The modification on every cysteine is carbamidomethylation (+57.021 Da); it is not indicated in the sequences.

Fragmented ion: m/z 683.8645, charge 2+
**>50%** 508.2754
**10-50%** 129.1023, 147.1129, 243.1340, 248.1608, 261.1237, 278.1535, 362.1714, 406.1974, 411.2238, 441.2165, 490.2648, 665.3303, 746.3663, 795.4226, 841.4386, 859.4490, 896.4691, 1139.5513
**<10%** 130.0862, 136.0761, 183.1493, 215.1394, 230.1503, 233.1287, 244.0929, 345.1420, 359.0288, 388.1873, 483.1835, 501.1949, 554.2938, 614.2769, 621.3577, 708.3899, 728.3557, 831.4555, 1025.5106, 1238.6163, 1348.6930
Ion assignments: 129.1023 y1-H2O+, 130.0862 y1-NH3+, 136.0761 Y immonium, 147.1129 y1+, 230.1503 y2-H2O+, 233.1287 int. PY-CO, 244.0929 int. NE, 248.1608 y2+, 261.1237 int. PY, 345.1420 int. NET, 362.1714 int. PYT, 411.2238 y3+, 490.2648 y4-H2O+, 508.2754 y4+, 554.2938 b5-H2O+, 621.3577 y5+, 708.3899 y6+, 728.3557 b7-H2O+, 746.3663 b7+, 795.4226 y7+, 831.4555 a8+, 841.4386 b8-H2O+, 859.4490 b8+, 896.4691 y8+, 1025.5106 y9+, 1139.5513 y10+, 1238.6163 y11+
Ranking:
#1 KVNETSSIPYTK (0.99)
Modified residues: none; Chemical formula: C60H99N15O21; Monoisotopic mass: 1365.7140 Da; Bonds covered: 11 of 11; Observed mass: 1365.714 Da; Stretches of unproven order: none

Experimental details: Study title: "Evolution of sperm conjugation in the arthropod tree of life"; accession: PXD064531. Conditions of this sample: organism: Cuerna striata; material: spermatostyles (pooled from several males); extract: SDS-PAGE gel slice, in-gel tryptic digest; fraction: gel slice 2. The protease here was trypsin. The instrument used was Orbitrap Fusion Lumos.